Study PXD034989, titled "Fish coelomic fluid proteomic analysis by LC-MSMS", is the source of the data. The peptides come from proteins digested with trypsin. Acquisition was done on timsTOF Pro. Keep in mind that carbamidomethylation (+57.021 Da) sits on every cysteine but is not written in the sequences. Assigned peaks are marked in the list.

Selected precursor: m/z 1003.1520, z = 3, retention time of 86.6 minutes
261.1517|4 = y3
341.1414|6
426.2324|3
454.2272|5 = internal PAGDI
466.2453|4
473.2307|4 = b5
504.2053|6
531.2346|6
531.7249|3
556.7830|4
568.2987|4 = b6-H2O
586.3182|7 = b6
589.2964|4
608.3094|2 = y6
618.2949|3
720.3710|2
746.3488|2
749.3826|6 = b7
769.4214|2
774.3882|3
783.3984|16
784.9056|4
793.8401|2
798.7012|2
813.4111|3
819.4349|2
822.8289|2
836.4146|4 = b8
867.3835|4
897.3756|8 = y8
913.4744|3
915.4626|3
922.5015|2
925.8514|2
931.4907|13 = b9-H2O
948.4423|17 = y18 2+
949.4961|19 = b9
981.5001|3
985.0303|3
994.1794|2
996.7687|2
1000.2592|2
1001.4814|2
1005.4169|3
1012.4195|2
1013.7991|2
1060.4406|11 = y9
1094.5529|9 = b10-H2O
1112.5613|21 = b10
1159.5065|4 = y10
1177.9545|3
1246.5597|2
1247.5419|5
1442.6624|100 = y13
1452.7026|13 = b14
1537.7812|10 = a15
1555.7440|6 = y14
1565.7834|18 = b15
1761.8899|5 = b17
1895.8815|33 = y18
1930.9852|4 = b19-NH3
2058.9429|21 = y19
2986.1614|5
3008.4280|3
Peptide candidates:
1) QTVSGIYSIYPAGDIPVSVYCEM[+15.9949]ISGGK - 98%
Modified residues: oxidation on M23 | Formula: C133H207N31O44S2 | Calculated monoisotopic mass: 3006.4355 Da | Matched intensity: 72% | Bonds covered: 14 of 27 | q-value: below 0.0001 | Neutral mass: 3006.434 Da